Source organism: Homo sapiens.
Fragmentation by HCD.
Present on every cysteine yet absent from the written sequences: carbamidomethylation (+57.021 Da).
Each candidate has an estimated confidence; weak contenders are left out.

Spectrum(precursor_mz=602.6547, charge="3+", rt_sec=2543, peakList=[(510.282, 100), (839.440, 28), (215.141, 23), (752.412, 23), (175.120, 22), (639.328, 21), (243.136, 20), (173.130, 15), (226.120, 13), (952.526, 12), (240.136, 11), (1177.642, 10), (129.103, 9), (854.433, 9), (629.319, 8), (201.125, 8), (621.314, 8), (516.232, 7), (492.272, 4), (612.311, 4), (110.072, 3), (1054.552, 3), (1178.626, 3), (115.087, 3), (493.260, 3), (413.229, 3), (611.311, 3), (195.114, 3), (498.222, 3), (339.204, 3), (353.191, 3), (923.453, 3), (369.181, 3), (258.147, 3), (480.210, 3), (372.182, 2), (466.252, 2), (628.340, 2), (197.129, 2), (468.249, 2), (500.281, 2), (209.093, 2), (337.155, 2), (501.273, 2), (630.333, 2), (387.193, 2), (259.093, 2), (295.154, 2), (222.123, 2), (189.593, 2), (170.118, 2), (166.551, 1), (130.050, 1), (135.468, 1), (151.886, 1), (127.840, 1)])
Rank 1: IEEKEPQISIEPTHR (prob. 99%)
Calculated mass: 1804.9319 Da
Share of listed intensity explained: 86%
Backbone bonds with an ion: 11 of 14
From protein: Protocadherin-20 (PCDH20, Q8N6Y1)
Residues: 865-879
Organism: Homo sapiens
Measured neutral mass: 1804.942 Da
Matched peaks:
110.072: imm. H
173.130: int. IS-CO
175.120: y1
201.125: int. IS
215.141: a2
226.120: int. PQ
240.136: int. EK-H2O
243.136: b2
258.147: int. EK
259.093: int. EE
295.154: y2-NH3
339.204: int. PQI
369.181: int. EEK-H2O
372.182: b3
387.193: int. EEK
413.229: y3
468.249: int. EPQI
492.272: y4-H2O
493.260: y4-NH3
500.281: b4
510.282: y4
516.232: int. EEKE
611.311: b5-H2O
621.314: y5-H2O
629.319: b5
639.328: y5
752.412: y6
839.440: y7
854.433: b7
952.526: y8
1054.552: b9
1177.642: y10